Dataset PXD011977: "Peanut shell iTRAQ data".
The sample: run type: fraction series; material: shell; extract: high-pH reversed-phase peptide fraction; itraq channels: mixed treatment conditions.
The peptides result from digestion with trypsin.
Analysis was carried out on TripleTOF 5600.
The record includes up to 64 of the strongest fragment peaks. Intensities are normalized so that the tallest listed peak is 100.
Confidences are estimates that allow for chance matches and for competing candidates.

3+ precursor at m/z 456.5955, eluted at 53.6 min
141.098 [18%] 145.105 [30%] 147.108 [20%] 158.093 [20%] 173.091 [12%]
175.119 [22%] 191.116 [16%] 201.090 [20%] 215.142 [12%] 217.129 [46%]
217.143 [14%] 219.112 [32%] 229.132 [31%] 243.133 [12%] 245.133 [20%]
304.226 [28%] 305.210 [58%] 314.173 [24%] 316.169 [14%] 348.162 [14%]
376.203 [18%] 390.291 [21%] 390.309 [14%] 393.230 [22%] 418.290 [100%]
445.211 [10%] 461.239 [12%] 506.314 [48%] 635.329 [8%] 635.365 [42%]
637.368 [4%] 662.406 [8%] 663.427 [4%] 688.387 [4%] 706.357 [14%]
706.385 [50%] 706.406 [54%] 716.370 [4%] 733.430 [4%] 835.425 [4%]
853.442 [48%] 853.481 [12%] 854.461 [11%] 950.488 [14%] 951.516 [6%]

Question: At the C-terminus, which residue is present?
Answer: R (arginine).

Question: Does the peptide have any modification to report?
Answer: Yes, it is modified: an iTRAQ 8-plex tag on the N-terminus.

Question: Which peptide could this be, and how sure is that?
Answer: (itraq8)-IPFAELFAR
Est. probability: 95%
Next best: none found

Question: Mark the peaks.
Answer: 158.093 is y1-NH3, 175.119 is y1, 229.132 is y2-NH3, 305.210 is tag ion, 376.203 is y3-NH3, 390.309 is a1, 393.230 is y3, 418.290 is b1, 461.239 is internal FAEL, 506.314 is y4, 662.406 is b3, 688.387 is y6-H2O, 706.385 is y6, 853.442 is y7

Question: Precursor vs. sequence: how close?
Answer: Error in ppm: -19.6 (calculated m/z 456.6045).

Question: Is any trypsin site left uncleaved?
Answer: No missed sites.

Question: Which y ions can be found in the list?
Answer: y1, y3, y4, y6 and y7.

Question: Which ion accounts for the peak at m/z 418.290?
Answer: The signal at m/z 418.290 corresponds to b1, namely the first residue (I), charge 1+.